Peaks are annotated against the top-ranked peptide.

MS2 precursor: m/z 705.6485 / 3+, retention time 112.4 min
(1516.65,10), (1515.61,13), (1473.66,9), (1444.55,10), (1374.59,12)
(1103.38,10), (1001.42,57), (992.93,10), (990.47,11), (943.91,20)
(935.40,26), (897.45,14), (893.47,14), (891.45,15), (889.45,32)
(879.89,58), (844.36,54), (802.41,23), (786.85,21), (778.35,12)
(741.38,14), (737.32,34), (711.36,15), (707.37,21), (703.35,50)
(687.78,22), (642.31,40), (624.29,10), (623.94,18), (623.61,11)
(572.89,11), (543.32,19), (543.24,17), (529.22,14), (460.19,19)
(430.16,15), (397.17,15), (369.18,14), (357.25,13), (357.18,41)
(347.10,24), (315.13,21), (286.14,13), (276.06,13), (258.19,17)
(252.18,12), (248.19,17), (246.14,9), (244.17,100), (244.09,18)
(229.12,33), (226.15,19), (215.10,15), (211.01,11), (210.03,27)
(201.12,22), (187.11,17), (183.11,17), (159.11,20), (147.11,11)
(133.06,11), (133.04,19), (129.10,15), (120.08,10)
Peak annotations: y1 +K at 147.11 | y2 +P at 244.17 | y3 +L at 357.25 | y5 +GE at 543.32 | y6 +C[Carbamidomethyl] at 703.35 | y7 +V at 802.41 | y8 +S at 889.45 | y12²⁺ at 687.78 | y13²⁺ +V at 737.32 | y14²⁺ +V at 786.85 | y15²⁺ +D at 844.36 | y16²⁺ +A at 879.89 | y17²⁺ +Q at 943.91 | y18²⁺ +D at 1001.42 | b2 +LD at 229.12 | b3 +Q at 357.18 | b5 +AD at 543.24 | b6 +V at 642.31 | b7 +V at 741.38 | y1-H2O at 129.10 | y2-H2O at 226.15 | y14-NH3²⁺ at 778.35 | y17-NH3²⁺ at 935.40 | y18-NH3²⁺ at 992.93 | b6-H2O at 624.29 | a2 at 201.12 | internal SV-CO at 159.11 | internal SV at 187.11 | internal DV at 215.10 | internal DQ at 244.09 | internal ADV at 286.14 | internal DQA at 315.13 | internal C[Carbamidomethyl]GE at 347.10 | internal DQAD at 430.16 | internal C[Carbamidomethyl]GEL at 460.19 | immonium C(cam) at 133.04
Top candidate: LDQADVVDC[Carbamidomethyl]STSVC[Carbamidomethyl]GELPK with a sodium ion in place of a proton (+21.982 Da); the site is not settled, fairly confident, 90%

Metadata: The digest was prepared with trypsin. Precursors were fragmented using HCD; instrument: Orbitrap Fusion.